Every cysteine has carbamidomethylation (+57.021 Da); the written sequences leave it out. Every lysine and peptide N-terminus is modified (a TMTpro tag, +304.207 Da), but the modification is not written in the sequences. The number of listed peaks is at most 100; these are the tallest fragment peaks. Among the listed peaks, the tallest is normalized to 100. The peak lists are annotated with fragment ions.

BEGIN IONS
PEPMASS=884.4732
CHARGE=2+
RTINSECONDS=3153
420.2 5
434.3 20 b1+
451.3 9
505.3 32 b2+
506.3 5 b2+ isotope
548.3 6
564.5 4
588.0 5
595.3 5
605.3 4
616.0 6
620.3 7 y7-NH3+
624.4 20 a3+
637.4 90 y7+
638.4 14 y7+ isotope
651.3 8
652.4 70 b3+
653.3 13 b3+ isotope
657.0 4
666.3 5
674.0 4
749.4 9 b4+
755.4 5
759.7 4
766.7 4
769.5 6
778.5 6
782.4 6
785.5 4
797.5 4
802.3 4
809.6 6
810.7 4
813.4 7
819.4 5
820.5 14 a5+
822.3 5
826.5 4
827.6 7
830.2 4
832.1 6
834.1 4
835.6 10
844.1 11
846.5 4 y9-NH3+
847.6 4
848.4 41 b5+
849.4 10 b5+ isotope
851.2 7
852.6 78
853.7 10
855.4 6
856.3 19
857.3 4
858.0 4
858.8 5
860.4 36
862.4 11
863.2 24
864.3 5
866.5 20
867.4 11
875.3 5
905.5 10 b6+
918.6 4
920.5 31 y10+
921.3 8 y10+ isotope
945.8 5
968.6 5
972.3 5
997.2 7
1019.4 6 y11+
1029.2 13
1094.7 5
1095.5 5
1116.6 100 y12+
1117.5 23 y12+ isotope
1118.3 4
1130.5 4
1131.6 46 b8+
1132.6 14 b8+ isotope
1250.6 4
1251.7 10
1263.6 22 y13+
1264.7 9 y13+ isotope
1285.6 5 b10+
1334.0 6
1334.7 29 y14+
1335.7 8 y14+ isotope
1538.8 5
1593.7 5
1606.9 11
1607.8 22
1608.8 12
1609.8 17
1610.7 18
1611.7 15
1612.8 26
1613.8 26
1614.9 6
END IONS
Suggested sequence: EAFPVGPEPGPPGGR (very high, 99%)
PTMs: only the fixed ones
Formula: C74[13C]7H123N19[15N]2O23
Backbone bonds with an ion: 8 of 14
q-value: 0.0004
Protein match: Splicing regulator ARVCF (ARVCF, O00192)
Protein's organism: Homo sapiens
Order not shown by the fragments: P7-E8, P9-G10, P11-R15

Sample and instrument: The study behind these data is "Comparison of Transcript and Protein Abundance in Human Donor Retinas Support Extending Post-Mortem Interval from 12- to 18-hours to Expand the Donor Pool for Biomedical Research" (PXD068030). Organism of origin: Homo sapiens. The sample: material: retina (macular punch inferior to fovea); mixed in multiplex: post-mortem interval 12 h and 18 h, 7 donors; fraction: high pH fraction 20% acetonitrile. The digestion used trypsin. The instrument was Orbitrap Eclipse, and the fragmentation method was CID. MS2 resolution: low (0.5 m/z tolerance).